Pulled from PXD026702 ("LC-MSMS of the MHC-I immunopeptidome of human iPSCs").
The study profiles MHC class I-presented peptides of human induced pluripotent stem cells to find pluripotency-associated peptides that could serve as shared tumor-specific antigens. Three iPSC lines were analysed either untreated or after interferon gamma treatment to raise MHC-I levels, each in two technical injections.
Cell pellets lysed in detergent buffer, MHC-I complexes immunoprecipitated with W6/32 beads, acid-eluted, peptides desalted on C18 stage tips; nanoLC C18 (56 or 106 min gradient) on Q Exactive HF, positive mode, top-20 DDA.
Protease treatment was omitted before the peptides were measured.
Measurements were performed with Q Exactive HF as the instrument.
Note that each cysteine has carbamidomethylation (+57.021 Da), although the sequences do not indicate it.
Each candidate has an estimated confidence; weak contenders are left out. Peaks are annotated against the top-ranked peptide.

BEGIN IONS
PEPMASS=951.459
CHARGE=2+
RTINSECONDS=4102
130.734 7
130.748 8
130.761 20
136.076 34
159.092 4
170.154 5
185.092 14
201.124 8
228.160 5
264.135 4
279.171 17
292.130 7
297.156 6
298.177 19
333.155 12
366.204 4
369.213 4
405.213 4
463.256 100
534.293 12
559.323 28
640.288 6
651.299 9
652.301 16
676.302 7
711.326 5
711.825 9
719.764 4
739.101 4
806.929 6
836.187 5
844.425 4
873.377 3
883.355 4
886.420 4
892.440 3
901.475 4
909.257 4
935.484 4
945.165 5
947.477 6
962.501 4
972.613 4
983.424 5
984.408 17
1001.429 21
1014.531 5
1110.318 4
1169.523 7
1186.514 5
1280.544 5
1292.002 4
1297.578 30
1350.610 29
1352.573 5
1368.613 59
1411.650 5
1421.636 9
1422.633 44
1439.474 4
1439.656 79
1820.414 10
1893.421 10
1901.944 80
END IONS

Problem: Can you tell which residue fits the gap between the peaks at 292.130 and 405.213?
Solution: The gap amounts to 113.083; the matching residue is leucine or isoleucine (L/I) at residue mass 113.084.

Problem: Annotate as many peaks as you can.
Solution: 279.171 = y2 | 366.204 = y3 | 463.256 = y4 | 534.293 = y5 | 901.475 = y9 | 292.130 = b2 | 405.213 = b3 | 1001.429 = b8 | 1169.523 = b10 | 1297.578 = b11 | 1368.613 = b12 | 1439.656 = b13 | 883.355 = b7-NH3 | 983.424 = b8-H2O | 984.408 = b8-NH3 | 640.288 = b11-H2O++ | 1350.610 = b12-H2O | 676.302 = b12-NH3++ | 1421.636 = b13-H2O | 1422.633 = b13-NH3 | 711.326 = b13-H2O++ | 711.825 = b13-NH3++ | 264.135 = a2 | 185.092 = internal PS | 201.124 = internal SL | 297.156 = internal PAQ | 298.177 = internal PSL | 369.213 = internal APSL | 136.076 = immonium Y

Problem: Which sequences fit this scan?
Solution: QYIQDHDTPAQAAPSLF (0.99)

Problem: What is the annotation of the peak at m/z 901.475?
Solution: m/z 901.475, ion y9, the last 9 residues (PAQAAPSLF), charge 1+.